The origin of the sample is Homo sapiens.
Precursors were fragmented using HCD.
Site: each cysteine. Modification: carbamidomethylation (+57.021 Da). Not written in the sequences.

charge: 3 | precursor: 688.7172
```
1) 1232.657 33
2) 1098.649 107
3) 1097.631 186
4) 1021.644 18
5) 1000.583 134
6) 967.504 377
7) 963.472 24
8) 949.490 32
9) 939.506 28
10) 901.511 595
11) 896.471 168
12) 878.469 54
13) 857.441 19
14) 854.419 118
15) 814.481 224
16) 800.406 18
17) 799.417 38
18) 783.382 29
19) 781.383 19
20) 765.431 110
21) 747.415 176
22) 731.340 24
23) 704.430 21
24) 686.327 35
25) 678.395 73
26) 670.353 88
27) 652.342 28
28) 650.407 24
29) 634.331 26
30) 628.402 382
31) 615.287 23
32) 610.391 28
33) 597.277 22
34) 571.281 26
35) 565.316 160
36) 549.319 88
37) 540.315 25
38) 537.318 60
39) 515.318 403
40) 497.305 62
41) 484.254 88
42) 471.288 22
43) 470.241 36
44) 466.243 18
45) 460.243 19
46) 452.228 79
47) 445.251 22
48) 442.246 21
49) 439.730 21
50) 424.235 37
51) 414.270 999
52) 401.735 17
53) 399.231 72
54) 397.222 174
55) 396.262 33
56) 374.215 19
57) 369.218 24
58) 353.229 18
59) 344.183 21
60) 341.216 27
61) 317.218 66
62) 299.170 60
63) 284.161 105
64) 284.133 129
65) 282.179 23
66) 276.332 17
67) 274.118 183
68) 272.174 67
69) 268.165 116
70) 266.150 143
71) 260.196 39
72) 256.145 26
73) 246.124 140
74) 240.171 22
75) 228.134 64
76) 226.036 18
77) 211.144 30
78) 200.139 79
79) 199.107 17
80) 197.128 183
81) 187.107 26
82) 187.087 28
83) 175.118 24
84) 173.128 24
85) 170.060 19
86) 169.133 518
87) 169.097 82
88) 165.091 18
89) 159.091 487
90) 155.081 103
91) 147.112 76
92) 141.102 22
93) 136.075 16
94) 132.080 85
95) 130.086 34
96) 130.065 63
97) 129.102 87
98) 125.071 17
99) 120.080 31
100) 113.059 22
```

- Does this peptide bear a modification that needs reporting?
  No modifications to list.

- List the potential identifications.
  LPAPWLSMAPVSWITPGLK, probability 99%

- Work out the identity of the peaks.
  [(414.270, "y4"), (901.511, "y8"), (169.133, "internal-PV-CO"), (159.091, "imm(W)"), (515.318, "y5"), (628.402, "y6"), (967.504, "b9"), (814.481, "y7"), (1097.631, "y10"), (197.128, "internal-PV"), (274.118, "internal-SW"), (747.415, "b7-H2O"), (397.222, "internal-PWL"), (896.471, "b8"), (565.316, "b5"), (266.150, "internal-PAP"), (246.124, "internal-SW-CO"), (1000.583, "y9"), (268.165, "internal-APV"), (765.431, "b7"), (284.161, "internal-PVS"), (155.081, "internal-PG"), (484.254, "internal-PWLS"), (549.319, "y10²⁺"), (129.102, "y1-H2O"), (169.097, "internal-PA"), (452.228, "internal-PAPW"), (147.112, "y1"), (678.395, "b6"), (399.231, "y7-NH3²⁺"), (317.218, "y3"), (497.305, "y5-H2O"), (537.318, "a5"), (878.469, "b8-H2O"), (260.196, "y2"), (470.241, "internal-PVSW"), (686.327, "internal-PWLSMA"), (130.086, "y1-NH3"), (1232.657, "b12-H2O"), (396.262, "y4-H2O"), (949.490, "b9-H2O"), (211.144, "b2"), (939.506, "a9"), (610.391, "y6-H2O"), (652.342, "internal-PAPWLS"), (187.107, "internal-VS"), (540.315, "y10-H2O²⁺"), (282.179, "b3"), (141.102, "internal-PA-CO"), (199.107, "internal-TP")]

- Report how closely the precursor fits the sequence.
  The calculated m/z equals 688.7165; accordingly, the error equals +1.0 ppm.

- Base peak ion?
  It is y4 at m/z 414.270: the last 4 residues (PGLK), charge 1+.

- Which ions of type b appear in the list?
  b2, b3, b5, b6, b7, b8 and b9.

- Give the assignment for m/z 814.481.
  The peak at m/z 814.481 is the ion y7, which here means the last 7 residues (WITPGLK), charge 1+.